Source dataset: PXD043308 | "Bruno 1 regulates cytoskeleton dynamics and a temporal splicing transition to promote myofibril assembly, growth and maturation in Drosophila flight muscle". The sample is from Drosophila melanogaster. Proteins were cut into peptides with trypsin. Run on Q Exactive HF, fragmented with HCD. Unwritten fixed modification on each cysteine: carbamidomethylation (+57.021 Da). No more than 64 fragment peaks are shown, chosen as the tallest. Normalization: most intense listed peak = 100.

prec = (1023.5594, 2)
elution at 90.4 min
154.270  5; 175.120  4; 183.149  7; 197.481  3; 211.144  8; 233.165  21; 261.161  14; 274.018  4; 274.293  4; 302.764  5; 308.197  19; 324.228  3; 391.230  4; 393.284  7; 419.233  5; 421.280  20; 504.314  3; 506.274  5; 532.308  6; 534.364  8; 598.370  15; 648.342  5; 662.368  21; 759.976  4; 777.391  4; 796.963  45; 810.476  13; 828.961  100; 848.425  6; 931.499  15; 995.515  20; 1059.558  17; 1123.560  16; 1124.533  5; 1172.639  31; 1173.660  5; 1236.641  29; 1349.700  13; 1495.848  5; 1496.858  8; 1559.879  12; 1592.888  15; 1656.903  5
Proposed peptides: {"FLEPPLILQFADGVAM(ox)LR": "very high, 99%"}
Theoretical neutral mass: 2045.1020 Da
Precursor error: +1.1 ppm
Matched intensity: 84%
Bonds covered: 12 of 17
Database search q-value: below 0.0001
Protein: Aspartate--tRNA ligase, cytoplasmic (AspRS, Q9XYM1)
Organism: Drosophila melanogaster
Neutral mass: 2045.104 Da
Order taken from the database: F1-L2, P5-L6, G13-V14, A15-L17
Interpreted peaks:
ion	m/z
y15 2+	828.961
y15-CH4SO 2+	796.963
y11-CH4SO	1172.639
y11	1236.641
a2	233.165
y6	662.368
int. PPLI	421.280
y9	995.515
int. PPL	308.197
y10-CH4SO	1059.558
y10	1123.560
y6-CH4SO	598.370
y9-CH4SO	931.499
b2	261.161
y12	1349.700
b7	810.476
y14	1559.879
int. PPLIL	534.364
int. PL	211.144
int. PL-CO	183.149
y8	848.425
y15	1656.903
y4	506.274
y1	175.120
y7	777.391
int. PLI	324.228